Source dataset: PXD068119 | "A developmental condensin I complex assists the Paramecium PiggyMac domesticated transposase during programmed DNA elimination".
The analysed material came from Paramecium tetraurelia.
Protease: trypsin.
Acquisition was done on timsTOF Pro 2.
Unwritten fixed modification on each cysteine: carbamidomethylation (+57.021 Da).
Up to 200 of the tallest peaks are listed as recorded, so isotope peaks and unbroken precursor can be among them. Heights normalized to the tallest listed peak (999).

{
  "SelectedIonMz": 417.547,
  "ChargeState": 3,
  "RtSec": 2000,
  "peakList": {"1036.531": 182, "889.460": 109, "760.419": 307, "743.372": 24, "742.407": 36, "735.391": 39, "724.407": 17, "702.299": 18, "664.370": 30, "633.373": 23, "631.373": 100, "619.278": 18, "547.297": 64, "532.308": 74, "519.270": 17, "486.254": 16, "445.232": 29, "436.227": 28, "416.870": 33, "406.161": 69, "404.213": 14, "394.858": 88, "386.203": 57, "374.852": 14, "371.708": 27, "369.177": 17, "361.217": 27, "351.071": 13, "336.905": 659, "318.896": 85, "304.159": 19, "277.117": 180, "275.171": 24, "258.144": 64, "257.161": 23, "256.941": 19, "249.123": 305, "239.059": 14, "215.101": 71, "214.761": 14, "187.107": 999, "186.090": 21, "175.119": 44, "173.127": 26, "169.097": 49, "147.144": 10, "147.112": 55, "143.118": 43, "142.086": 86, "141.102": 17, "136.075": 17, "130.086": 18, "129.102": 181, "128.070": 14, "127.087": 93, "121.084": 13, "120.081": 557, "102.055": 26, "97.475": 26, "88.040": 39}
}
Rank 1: DVFEEVKEQK
Reliability: 99%
Close rivals: -
Modified residues: none | Chemical formula: C55H87N13O20 | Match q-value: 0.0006 | From protein: Uncharacterized protein (GSPATT00013589001, A0D525) | Protein positions: 308-317 | Observed mass: 1249.619 Da
What each peak is: 147.112 [y1]; 275.171 [y2]; 404.213 [y3]; 532.308 [y4]; 631.373 [y5]; 760.419 [y6]; 889.460 [y7]; 445.232 [y7 2+]; 1036.531 [y8]; 215.101 [b2]; 129.102 [y1-H2O]; 130.086 [y1-NH3]; 257.161 [y2-H2O]; 258.144 [y2-NH3]; 386.203 [y3-H2O]; 742.407 [y6-H2O]; 371.708 [y6-H2O 2+]; 436.227 [y7-H2O 2+]; 88.040 [a1]; 187.107 [a2]; 249.123 [FE-CO internal]; 277.117 [FE internal]; 406.161 [FEE internal]; 486.254 [EEVK internal]; 102.055 [immonium E]; 120.081 [immonium F]; 121.084 [immonium F 13C]